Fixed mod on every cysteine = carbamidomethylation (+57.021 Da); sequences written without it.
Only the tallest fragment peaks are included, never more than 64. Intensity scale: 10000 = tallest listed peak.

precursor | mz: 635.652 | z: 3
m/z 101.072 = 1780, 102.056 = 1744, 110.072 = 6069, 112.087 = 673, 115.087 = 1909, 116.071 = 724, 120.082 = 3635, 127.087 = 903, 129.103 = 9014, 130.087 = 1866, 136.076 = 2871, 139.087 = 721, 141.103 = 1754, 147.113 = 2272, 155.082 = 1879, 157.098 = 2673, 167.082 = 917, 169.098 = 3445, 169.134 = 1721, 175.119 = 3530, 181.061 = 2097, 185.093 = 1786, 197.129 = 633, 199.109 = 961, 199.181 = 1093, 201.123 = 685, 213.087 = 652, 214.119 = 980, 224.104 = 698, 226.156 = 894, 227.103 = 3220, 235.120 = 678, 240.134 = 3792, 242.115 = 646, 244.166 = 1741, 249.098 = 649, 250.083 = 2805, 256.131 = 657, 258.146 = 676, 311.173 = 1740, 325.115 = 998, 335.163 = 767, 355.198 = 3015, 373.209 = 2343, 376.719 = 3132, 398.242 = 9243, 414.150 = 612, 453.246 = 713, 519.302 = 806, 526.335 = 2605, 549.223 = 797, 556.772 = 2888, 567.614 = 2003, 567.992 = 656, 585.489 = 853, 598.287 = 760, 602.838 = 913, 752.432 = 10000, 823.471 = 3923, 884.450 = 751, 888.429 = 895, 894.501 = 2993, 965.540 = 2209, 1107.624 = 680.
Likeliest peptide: (-17.03)-QSSGPSSSPAAAAAPEKPGPK (0.99)
Modified residues: cyclisation to pyroglutamate on the N-terminus; Chemical formula: C81H129N23O30; Calculated monoisotopic mass: 1903.9276 Da; Bond coverage: 10 of 20; Source protein: CAP-Gly domain-containing linker protein 2 (CLIP2, Q9UDT6); Organism: Homo sapiens; Observed mass: 1903.934 Da
Matched peaks:
101.072 → Q immonium
102.056 → E immonium
129.103 → y1-H2O
130.087 → y1-NH3
147.113 → y1
181.061 → b2-H2O
214.119 → AAA internal
224.104 → SGP-H2O internal
226.156 → y2-H2O
240.134 → PAA internal
242.115 → SGP internal
244.166 → y2
256.131 → SPA internal
311.173 → PAAA internal
325.115 → b4-H2O
355.198 → PEK internal
376.719 → y7²⁺
398.242 → y4
453.246 → PAAAAA internal
526.335 → y5
602.838 → y13²⁺
752.432 → y7
823.471 → y8
894.501 → y9
965.540 → y10
1107.624 → y12

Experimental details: Source species: Homo sapiens. Cells stimulated with IL-1beta, fractionated into secreted, cytoplasmic and nuclear fractions; tryptic digests analysed by data-dependent bottom-up LC-MS/MS on a Q Exactive Orbitrap, label-free quantification with MaxQuant. Sample conditions: strain: HUVEC (primary human umbilical vein endothelial cells); material: endothelial cells; treatment: interleukin 1-beta; extract: nuclear protein fraction; method: label-free DDA, Q Exactive. Enzyme: trypsin. Peptides were fragmented with HCD.